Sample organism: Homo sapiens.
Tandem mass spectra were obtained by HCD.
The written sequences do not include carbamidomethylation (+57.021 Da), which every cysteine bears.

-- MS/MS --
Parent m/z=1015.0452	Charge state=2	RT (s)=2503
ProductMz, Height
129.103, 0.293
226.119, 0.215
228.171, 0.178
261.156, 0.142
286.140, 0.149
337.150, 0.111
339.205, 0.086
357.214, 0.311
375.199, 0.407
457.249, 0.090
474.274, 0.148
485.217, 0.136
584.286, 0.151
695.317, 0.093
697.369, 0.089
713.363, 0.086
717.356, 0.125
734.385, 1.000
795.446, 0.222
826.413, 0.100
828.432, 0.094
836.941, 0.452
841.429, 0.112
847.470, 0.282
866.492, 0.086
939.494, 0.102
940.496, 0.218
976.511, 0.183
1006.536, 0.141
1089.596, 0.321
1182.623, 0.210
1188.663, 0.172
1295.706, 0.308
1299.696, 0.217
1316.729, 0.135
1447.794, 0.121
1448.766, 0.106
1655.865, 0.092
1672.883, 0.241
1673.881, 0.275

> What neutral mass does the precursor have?
(m/z − 1.00728) × 2 = 2028.076 Da.

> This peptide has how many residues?
17 residues long.

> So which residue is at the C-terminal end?
Residue: lysine (K).

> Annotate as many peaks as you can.
y2 +NK = 261.156; y3 +N = 375.199; y6 +PYV = 734.385; y7 +L = 847.470; y8 +E = 976.511; y9 +L = 1089.596; y10 +V = 1188.663; y11 +Q = 1316.729; y14 +PQM = 1672.883; y14++ = 836.941; b2 +VK = 228.171; b3 +E = 357.214; b6 +PQM = 713.363; b7 +Q = 841.429; b8 +V = 940.496; b10 +LE = 1182.623; b11 +L = 1295.706; y1-H2O = 129.103; y6-NH3 = 717.356; y11-NH3 = 1299.696; y14-NH3++ = 828.432; b3-H2O = 339.205; parent-NH3++ = 1006.536; PQ internal = 226.119; PQMQ internal = 485.217; PQMQV internal = 584.286; PQMQVL internal = 697.369; y14 M+1 = 1673.881

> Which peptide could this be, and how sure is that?
1. VKEPQMQVLELPYVNNK (prob. 0.99)

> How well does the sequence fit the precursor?
Theoretical m/z 1015.0430; mass error +2.2 ppm.

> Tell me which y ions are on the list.
y2, y3, y6, y7, y8, y9, y10, y11 and y14.

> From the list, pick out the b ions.
b2, b3, b6, b7, b8, b10 and b11.